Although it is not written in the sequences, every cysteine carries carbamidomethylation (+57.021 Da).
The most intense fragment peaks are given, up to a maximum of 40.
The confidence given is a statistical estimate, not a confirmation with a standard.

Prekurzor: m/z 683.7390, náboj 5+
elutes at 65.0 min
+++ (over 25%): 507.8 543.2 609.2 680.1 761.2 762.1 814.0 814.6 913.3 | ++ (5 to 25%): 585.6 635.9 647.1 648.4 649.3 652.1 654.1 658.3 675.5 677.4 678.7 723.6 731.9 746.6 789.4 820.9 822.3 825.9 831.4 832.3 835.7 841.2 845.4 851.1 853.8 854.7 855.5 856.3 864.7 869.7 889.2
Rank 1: VMSNLVEHNGVLESEAGQPQALGSSGTCSSLKK
Reliability: 0.60
Not ruled out: something unlisted (0.40)
Fragment assignments:
761.2: y15²⁺
889.2: y18²⁺

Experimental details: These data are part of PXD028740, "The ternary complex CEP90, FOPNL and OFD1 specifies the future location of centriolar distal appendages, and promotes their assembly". Taxon: Homo sapiens. Cleaved with trypsin. The instrument in this experiment was Orbitrap Fusion; ions were fragmented by CID. Fragment tolerance: 0.5 m/z.